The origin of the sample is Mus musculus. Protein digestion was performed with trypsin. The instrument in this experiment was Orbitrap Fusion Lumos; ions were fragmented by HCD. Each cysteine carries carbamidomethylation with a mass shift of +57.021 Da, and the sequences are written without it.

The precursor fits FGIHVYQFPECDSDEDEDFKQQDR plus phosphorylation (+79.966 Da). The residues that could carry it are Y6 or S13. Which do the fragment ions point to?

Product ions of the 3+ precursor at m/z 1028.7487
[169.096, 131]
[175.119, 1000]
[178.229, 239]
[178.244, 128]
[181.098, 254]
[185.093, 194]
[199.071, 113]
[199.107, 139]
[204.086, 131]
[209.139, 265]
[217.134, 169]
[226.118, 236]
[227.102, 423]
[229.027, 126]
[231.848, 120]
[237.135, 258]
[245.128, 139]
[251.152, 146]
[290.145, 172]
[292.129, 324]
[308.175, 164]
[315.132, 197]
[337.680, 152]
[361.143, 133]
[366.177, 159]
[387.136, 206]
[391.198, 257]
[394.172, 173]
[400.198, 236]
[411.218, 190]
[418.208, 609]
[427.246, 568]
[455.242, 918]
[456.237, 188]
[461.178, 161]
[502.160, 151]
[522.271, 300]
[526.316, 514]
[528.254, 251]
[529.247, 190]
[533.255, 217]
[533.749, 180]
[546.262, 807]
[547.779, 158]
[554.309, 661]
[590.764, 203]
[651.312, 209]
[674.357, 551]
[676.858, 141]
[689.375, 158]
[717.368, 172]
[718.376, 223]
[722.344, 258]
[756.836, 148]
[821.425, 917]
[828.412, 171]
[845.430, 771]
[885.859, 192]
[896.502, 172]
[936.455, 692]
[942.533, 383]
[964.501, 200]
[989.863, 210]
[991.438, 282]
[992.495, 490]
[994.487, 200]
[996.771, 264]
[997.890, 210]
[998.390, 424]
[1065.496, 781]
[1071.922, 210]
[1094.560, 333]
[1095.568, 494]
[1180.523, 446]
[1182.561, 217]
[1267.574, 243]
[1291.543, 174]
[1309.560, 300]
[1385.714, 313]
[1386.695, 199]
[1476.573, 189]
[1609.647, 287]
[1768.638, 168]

Answer: S13 (FGIHVYQFPECDS[Phospho]DEDEDFKQQDR). S13, not Y6, is consistent with b6 at 717.368, b7 at 845.430 and b8 at 992.495.

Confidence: secure
Interpreted peaks: y1 at 175.12, int(PE-CO) at 199.11, int(HV-CO) at 209.14, int(FP-CO) at 217.13, int(PE) at 227.10, int(HV) at 237.14, int(FP) at 245.13, int(IH) at 251.15, y2 at 290.15, int(YQ) at 292.13, y5++ at 337.68, int(PEC) at 387.14, int(VYQ) at 391.20, y3-H2O at 400.20, y6++ at 411.22, y3 at 418.21, a4 at 427.25, b4 at 455.24, int(PECD) at 502.16, a5 at 526.32, y4-H2O at 528.25, y8++ at 533.26, y4 at 546.26, b5 at 554.31, y9++ at 590.76, y5 at 674.36, a6 at 689.38, b6 at 717.37, y6 at 821.43, b7-NH3 at 828.41, b7 at 845.43, y7 at 936.46, a8 at 964.50, b8 at 992.50, y16-H3PO4++ at 997.89, y16-H3PO4++ 13C at 998.39, y8 at 1065.50, y9 at 1180.52, y10-H2O at 1291.54, y10 at 1309.56